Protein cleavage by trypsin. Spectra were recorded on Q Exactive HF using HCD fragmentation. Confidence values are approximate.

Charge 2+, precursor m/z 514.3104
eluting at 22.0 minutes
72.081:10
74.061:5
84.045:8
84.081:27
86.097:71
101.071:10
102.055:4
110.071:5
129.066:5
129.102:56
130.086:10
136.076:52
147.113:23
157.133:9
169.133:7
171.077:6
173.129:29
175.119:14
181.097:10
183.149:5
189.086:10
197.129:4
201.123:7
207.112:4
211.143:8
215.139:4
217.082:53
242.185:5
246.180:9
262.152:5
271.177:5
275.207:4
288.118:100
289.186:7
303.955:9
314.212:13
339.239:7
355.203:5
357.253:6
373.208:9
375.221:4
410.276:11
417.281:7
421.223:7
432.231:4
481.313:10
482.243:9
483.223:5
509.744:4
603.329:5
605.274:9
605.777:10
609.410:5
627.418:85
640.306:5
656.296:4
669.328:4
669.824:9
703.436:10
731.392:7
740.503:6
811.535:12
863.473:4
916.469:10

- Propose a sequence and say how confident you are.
  TDAIPIKAAK, confident, 99%

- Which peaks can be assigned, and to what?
  288.118 (b3), 627.418 (y6), 86.097 (imm. L/I), 129.102 (y1-H2O), 217.082 (b2), 84.081 (imm. K-NH3), 147.113 (y1), 314.212 (y6^2), 811.535 (y8), 410.276 (PIKA internal), 130.086 (y1-NH3), 189.086 (a2), 481.313 (PIKAA internal), 211.143 (IP internal), 339.239 (PIK internal), 289.186 (y3), 201.123 (y2-NH3), 417.281 (y4), 740.503 (y7), 183.149 (IP-CO internal), 242.185 (IK internal), 74.061 (a1), 271.177 (y3-H2O)
Probably mixed in: IGQQEVEVK/2 at m/z 515.28, with 246.180 (y2), 375.221 (y3), 603.329 (y5), 731.392 (y6), 916.469 (y8)